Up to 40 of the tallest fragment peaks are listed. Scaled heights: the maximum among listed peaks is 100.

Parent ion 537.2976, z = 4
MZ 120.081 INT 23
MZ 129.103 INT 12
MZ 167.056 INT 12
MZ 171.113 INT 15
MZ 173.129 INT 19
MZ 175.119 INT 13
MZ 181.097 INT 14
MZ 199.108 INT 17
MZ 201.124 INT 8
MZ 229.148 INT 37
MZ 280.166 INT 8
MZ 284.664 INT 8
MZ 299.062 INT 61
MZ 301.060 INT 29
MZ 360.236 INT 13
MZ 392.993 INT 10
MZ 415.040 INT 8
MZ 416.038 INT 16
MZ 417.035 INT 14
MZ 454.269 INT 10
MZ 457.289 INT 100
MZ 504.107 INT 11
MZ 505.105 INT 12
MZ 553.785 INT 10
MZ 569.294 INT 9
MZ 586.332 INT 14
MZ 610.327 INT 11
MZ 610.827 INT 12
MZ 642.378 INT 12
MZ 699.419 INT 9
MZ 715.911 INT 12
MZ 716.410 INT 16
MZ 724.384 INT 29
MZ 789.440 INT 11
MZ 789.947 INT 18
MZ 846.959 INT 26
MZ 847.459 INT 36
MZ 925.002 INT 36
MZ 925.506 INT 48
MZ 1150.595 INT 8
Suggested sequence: PTVGVDFFSRLVEIEPGKR
Match probability: 0.99
Theoretical neutral mass: 2145.1582 Da
Error: +1.4 ppm
Protein: Ras-related protein Rab-39B (RAB39B, Q96DA2)
Observed mass: 2145.161 Da
Order taken from the database: P1-T2, G4-V5, S9-R10, V12-E13, G17-K18
Fragment annotation: 457.289 y4, 925.506 y16++ iso1, 229.148 y4++, 847.459 y14++ iso1, 925.002 y16++, 724.384 b13++, 846.959 y14++, 120.081 imm. F, 173.129 int. TV-CO, 789.947 y13++ iso1, 199.108 b2, 716.410 y12++ iso1, 171.113 a2, 586.332 y5, 181.097 b2-H2O, 175.119 y1, 360.236 y3, 715.911 y12++, 610.827 b11++ iso1, 642.378 y11++, 610.327 b11++, 789.440 y13++, 553.785 b10++, 454.269 b5, 569.294 b6, 699.419 y6, 280.166 b3-H2O, 201.124 int. TV, 284.664 y5-H2O++

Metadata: Sample species: Homo sapiens. The fragments were produced by HCD.